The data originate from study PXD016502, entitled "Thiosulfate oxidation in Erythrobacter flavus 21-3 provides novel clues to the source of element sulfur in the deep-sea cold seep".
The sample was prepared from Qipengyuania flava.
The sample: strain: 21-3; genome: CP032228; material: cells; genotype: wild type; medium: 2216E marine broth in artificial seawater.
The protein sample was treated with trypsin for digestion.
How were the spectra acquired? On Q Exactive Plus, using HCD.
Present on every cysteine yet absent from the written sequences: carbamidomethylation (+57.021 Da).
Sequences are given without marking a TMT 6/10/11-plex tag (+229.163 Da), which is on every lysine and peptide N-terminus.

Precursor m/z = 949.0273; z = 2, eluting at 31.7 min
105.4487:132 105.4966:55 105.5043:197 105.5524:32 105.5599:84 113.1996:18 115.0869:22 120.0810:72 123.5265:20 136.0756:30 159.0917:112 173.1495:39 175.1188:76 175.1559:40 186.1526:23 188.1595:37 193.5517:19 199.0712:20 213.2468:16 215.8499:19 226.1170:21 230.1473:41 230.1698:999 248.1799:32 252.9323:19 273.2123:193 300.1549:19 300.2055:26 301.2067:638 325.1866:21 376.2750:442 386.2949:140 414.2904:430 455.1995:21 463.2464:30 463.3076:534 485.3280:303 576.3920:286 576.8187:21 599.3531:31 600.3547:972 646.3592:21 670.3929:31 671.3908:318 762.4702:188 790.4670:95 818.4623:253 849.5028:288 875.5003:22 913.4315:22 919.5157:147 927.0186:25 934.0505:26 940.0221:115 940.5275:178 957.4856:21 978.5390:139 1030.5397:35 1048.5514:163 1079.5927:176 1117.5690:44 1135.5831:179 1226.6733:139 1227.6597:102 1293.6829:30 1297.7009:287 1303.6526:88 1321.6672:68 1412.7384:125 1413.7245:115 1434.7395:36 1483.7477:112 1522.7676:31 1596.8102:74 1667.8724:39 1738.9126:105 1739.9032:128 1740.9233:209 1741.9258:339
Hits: {"ALADAFTESWLSK": "near certain, 99%"}
Molecular formula: C82[13C]8H139N17[15N]2O25
Bonds covered: 12 of 12
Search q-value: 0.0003
Assignments: 230.1698 whole tag, 600.3547 b(4), 301.2067 b(1), 463.3076 y(2), 376.2750 y(1), 414.2904 b(2), 671.3908 b(5), 485.3280 b(3), 849.5028 y(5), 1297.7009 y(9), 576.3920 y(3), 818.4623 b(6), 273.2123 a(1), 762.4702 y(4), 1135.5831 b(9), 940.5275 p-H2O 2+ 13C, 1079.5927 y(7), 1048.5514 b(8), 919.5157 b(7), 386.2949 a(2), 978.5390 y(6), 1226.6733 y(8), 1412.7384 y(10), 940.0221 p-H2O 2+, 159.0917 imm(W), 1483.7477 y(11), 790.4670 a(6), 1303.6526 b(10)-H2O, 120.0810 imm(F), 1321.6672 b(10), 1117.5690 b(9)-H2O, 1434.7395 b(11), 1030.5397 b(8)-H2O, 300.1549 internal LAD